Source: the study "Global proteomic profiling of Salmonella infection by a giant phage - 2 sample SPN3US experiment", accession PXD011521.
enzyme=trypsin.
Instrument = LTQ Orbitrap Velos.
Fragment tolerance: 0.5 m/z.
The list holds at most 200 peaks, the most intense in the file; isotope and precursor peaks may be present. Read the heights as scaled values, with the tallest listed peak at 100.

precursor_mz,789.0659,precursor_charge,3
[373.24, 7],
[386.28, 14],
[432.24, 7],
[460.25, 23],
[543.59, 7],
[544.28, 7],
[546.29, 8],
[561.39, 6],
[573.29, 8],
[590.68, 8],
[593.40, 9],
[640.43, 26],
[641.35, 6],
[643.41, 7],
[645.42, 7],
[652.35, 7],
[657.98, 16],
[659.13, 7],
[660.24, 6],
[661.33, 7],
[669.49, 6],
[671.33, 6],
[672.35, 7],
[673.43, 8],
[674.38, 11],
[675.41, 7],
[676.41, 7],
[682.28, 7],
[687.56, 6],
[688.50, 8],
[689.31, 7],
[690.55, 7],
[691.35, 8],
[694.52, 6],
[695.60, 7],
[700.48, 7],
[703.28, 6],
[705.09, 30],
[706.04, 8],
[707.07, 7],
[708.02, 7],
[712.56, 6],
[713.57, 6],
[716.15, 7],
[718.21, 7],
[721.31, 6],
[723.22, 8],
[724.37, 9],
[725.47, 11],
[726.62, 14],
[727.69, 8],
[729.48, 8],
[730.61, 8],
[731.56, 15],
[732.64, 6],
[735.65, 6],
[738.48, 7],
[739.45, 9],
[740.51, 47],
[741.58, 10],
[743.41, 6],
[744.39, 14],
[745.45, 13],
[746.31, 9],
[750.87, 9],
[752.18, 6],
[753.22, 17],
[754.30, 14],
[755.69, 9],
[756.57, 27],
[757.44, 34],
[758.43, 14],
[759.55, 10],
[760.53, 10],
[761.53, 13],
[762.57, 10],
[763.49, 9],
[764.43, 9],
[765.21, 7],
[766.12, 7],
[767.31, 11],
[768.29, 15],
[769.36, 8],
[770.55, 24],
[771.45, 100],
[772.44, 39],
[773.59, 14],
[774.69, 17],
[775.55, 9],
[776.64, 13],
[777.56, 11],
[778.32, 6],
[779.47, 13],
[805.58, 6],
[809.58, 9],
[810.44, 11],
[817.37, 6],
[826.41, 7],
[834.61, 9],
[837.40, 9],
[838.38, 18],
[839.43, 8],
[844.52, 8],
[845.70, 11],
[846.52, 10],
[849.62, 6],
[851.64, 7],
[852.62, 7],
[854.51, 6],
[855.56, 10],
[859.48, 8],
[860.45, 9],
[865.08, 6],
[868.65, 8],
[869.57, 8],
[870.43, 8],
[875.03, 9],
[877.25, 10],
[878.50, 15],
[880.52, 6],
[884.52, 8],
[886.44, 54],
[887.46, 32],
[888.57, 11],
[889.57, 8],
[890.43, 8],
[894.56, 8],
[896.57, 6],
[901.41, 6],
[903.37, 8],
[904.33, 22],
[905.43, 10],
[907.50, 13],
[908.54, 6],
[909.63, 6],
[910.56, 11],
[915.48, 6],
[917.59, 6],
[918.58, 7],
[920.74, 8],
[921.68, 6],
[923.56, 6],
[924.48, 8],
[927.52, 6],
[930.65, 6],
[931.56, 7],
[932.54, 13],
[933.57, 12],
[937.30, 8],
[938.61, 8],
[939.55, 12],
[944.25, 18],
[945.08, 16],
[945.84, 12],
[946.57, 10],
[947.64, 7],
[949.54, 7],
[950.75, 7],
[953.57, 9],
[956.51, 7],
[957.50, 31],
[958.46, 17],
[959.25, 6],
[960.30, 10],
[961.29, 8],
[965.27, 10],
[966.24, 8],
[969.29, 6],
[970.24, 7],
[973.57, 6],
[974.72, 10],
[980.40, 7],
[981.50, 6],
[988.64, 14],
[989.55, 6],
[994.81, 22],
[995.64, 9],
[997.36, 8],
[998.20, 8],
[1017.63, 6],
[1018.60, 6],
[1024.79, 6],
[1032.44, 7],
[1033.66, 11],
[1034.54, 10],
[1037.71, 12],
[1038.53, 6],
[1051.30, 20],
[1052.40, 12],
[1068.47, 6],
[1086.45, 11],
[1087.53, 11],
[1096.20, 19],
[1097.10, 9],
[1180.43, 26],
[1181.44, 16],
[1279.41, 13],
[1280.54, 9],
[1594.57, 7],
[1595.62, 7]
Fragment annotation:
373.24 → y3
460.25 → y4
573.29 → y5
674.38 → y6
771.45 → y7
886.44 → y8
957.50 → y9
1086.45 → y10
593.40 → y11^2
657.98 → y12^2
757.44 → b8
904.33 → b9
1180.43 → b11
640.43 → b12^2
705.09 → b13^2
740.51 → b14^2
953.57 → b18^2
1096.20 → b21^2
731.56 → y13^2 or b14-18^2
758.43 → b8 isotope
772.44 → y7 isotope
887.46 → y8 isotope
905.43 → b9 isotope
958.46 → y9 isotope
1181.44 → b11 isotope
Candidate peptides: {"AAGVETEVFFEVEADPTLSVVR": "99%"}
Elemental formula: C106H165N25O36
Precursor mass error: -3.8 ppm
Bonds covered: 13 of 21
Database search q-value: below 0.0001
Observed mass: 2364.176 Da
Residues the ladder does not order: A1-V8